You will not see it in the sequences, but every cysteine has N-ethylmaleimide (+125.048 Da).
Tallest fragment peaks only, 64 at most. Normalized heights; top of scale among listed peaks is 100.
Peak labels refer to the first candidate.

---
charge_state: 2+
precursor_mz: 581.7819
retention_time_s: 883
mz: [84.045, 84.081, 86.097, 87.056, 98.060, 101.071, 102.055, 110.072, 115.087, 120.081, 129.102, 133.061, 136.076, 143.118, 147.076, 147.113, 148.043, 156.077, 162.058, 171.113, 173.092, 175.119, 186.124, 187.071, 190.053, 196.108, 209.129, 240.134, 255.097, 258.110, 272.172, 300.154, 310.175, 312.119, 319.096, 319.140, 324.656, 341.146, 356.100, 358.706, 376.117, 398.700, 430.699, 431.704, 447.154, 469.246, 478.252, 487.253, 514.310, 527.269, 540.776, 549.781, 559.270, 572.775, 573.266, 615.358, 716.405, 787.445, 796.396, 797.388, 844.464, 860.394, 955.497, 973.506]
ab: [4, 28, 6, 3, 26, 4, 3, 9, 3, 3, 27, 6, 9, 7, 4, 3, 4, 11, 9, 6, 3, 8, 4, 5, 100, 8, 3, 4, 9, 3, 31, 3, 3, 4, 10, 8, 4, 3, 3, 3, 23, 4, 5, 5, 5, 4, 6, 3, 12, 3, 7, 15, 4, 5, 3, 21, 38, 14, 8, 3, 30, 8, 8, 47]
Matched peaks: y1+ +R = 175.119, y2+ +P = 272.172, y3+ +K[GG] = 514.310, y4+ +T = 615.358, y5+ +T = 716.405, y5++ = 358.706, y6+ +A = 787.445, y7+ +G = 844.464, y8+ +E = 973.506, y8++ = 487.253, b1+ +[Acetyl]-M[Oxidation] = 190.053, b2+ +E = 319.096, b3+ +G = 376.117, b4+ +A = 447.154, y8-H2O+ = 955.497, y8-H2O++ = 478.252, b2-CH4SO+ = 255.097, b3-CH4SO+ = 312.119, a1+ = 162.058, precursor-CH4SO++ = 549.781, precursor-H2O++ = 572.775, precursor-NH3++ = 573.266, internal-AT = 173.092, internal-EG = 187.071, internal-EGA = 258.110, imm. E-H2O = 84.045, imm. E = 102.055
Proposed sequence: [Acetyl]-M[Oxidation]EGATTK[GG]PR (0.99)
Chemical formula: C46H79N15O18S | Calculated monoisotopic mass: 1161.5448 Da | Matched intensity: 63% | Protein: Uncharacterized transporter slc-17.2 (C38C10.2, Q03567) | Protein's organism: Caenorhabditis elegans | Neutral mass: 1161.549 Da | Order not fixed by the main ion series: none

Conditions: The biological material was derived from Caenorhabditis elegans. Protein cleavage by trypsin. These are HCD spectra acquired on Q Exactive HF.